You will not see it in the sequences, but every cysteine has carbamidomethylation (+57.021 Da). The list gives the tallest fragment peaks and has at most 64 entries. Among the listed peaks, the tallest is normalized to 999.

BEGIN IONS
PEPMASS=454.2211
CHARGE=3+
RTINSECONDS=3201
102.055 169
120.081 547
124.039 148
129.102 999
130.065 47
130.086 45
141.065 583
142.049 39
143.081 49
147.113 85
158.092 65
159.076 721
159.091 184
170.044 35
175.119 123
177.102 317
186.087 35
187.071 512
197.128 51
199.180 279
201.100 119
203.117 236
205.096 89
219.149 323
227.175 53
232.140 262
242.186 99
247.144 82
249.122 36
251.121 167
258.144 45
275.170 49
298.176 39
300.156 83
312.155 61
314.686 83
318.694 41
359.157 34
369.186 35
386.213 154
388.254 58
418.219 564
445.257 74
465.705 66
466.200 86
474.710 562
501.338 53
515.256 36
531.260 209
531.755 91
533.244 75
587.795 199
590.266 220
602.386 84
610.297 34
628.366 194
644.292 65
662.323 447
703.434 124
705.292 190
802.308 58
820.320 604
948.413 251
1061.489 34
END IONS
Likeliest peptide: GELLKDDGDWGR - 99%
Calculated mass: 1359.6419 Da
Precursor error: -0.3 ppm
Intensity explained: 49%
Bond coverage: 10 of 11
Stretches of unproven order: G1-E2
Interpreted peaks: y1 (175.12) | y2 (232.14) | y3 (418.22) | y4 (533.24) | y5 (590.27) | y6 (705.29) | y7 (820.32) | y8 (948.41) | y8^2 (474.71) | y9 (1061.49) | y10^2 (587.80) | b2 (187.07) | b3 (300.16) | y1-17 (158.09) | y3-17^2 (201.10) | y7-18 (802.31) | y8-18^2 (465.71) | y8-17^2 (466.20) | a2 (159.08) | int(LL-28) (199.18) | int(LL) (227.18) | int(LK) (242.19) | int(KDD) (359.16) | immonium E (102.06) | immonium W (159.09)

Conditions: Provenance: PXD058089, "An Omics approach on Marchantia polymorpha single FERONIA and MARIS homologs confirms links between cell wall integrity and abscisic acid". Species sampled: Marchantia polymorpha. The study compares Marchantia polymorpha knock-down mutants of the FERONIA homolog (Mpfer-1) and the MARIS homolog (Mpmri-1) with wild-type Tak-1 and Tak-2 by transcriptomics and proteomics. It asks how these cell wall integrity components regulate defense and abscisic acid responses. Sample conditions: run type: fraction series; material: thallus with rhizoids; pooled conditions: Tak-1, Tak-2, Mpfer-1, Mpmri-1; extract: strong cation exchange fractionation; fraction: SCX fraction 7. The digestion used trypsin. Instrument: Q Exactive Plus, HCD.